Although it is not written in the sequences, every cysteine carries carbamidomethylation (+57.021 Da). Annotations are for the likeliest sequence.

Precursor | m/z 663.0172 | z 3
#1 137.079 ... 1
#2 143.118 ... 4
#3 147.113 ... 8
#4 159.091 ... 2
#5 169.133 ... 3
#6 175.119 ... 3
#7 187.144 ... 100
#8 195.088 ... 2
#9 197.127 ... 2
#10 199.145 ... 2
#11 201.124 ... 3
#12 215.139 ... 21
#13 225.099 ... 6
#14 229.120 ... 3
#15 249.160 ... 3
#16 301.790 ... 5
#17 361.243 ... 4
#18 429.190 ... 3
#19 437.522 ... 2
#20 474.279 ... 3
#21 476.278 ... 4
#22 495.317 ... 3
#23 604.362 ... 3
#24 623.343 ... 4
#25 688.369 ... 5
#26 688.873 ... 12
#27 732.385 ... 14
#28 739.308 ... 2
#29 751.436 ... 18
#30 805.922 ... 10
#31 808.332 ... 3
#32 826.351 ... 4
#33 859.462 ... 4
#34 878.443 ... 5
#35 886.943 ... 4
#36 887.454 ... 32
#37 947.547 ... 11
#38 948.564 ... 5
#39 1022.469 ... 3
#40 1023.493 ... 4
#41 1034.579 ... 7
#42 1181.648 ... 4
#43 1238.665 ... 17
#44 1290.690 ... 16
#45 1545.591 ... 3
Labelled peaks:
mz,ion
147.113,y1
361.243,y3
476.278,y4
604.362,y5
751.436,y6
947.547,y8
474.279,y8(2+)
1034.579,y9
1181.648,y10
1238.665,y11
688.369,y12(2+)
886.943,y15(2+)
215.139,b2
878.443,y15-NH3(2+)
197.127,b2-H2O
1022.469,b9-H2O
187.144,a2
195.088,int(HG)
225.099,int(SH)
Suggested sequence: TLYFSHGFSPVFKDLTK
Confidence: near certain, 99%
Not ruled out: none
Molecular formula: C96H139N21O25 | Precursor error: +2.3 ppm | Matched intensity: 60% | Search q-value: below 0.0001 | Protein: Ketol-acid reductoisomerase, mitochondrial (SMACR_03111, A0A8S8ZUD5) | Location: 171-187

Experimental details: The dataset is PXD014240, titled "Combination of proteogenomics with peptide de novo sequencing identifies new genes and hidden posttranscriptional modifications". organism=Sordaria macrospora. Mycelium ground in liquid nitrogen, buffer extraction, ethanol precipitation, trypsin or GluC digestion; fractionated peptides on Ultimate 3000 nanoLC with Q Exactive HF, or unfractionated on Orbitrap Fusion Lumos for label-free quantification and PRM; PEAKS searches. Sample details: strain: R19027 (wild type); genotype: wild type; genome: PRJNA391581; material: mycelium; time: 7 days; medium: BMM liquid medium; method: trypsin digestion, pH 8. The digestion used trypsin.